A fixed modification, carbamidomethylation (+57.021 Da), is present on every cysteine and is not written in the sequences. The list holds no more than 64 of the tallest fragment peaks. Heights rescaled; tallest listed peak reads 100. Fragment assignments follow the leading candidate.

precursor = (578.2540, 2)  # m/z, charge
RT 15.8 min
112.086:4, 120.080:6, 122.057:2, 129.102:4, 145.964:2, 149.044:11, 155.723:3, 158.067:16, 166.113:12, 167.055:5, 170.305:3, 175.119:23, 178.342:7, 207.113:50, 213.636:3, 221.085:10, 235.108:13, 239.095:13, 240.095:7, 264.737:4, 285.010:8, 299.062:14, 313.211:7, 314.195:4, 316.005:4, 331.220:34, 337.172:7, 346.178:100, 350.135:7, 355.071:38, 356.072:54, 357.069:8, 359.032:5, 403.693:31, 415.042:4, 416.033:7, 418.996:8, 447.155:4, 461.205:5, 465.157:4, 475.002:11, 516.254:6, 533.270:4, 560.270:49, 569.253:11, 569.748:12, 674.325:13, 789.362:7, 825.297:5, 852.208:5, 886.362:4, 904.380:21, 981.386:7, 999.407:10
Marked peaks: 112.086 Imm-R-NH3 | 120.080 Imm-F | 175.119 y(1) | 207.113 a(2) | 235.108 b(2) | 313.211 y(2)-H2O | 314.195 y(2)-NH3 | 331.220 y(2) | 337.172 y(6)-H2O 2+ | 346.178 y(6) 2+ | 350.135 b(3) | 403.693 y(7) 2+ | 447.155 b(4)-H2O | 461.205 y(8) 2+ | 465.157 b(4) | 516.254 y(4)-NH3 | 569.253 precursor-H2O 2+ | 569.748 precursor-NH3 2+ | 674.325 y(6)-NH3 | 825.297 b(8) | 904.380 y(8)-NH3 | 981.386 b(9)
Interpretation: SFDDGTSDRR (prob. 99%)
Modified residues: none
Molecular formula: C45H70N16O20
Precursor error: -1.5 ppm
Protein's organism: Arabidopsis thaliana
Neutral mass: 1154.493 Da

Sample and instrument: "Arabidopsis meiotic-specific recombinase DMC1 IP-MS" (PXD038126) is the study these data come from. The biological material was derived from Arabidopsis thaliana. Sample conditions: treatment: anti-FLAG immunoprecipitation. Digestion of the proteins employed trypsin. Spectra were recorded on Orbitrap Fusion Lumos using HCD fragmentation.